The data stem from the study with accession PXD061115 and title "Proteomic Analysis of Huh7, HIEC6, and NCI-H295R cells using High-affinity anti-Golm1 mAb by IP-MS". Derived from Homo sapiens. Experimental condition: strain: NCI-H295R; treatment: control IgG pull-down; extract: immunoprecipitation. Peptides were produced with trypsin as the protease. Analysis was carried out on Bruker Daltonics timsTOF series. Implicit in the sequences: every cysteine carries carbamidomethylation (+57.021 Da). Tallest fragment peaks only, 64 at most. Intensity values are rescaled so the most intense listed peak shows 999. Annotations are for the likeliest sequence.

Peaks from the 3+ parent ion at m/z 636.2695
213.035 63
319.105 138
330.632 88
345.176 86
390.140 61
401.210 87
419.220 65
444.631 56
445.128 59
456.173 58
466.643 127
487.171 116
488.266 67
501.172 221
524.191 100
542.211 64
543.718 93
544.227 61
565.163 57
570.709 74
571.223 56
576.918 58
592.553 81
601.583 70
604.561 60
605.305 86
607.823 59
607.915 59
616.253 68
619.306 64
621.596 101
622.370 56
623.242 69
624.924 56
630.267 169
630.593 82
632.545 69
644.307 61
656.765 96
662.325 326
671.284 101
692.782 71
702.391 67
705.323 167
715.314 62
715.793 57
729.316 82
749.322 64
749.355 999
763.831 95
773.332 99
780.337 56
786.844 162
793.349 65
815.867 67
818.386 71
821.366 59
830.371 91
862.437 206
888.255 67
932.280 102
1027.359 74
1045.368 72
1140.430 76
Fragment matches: y4 at 419.220, y5 at 605.305, y6 at 662.325, y7 at 749.355, y8 at 862.437, y9^2+ at 488.266, y16^2+ at 830.371, b3 at 319.105, b4 at 390.140, b9 at 932.280, b10 at 1045.368, y3-NH3 at 345.176, y4-H2O at 401.210, y6-H2O at 644.307, y13-NH3^2+ at 715.314, y16-H2O^2+ at 821.366, b10-H2O at 1027.359, b11-H2O at 1140.430, precursor-H2O^3+ at 630.267, precursor-NH3^3+ at 630.593
Best hit: SCAAAGTECLISGWGNTK with an aluminium ion in place of three protons (+23.958 Da) (unlocalised)
Reliability: 90%
Competing matches: none
Protein match: Trypsin (P00761) | Measured neutral mass: 1905.787 Da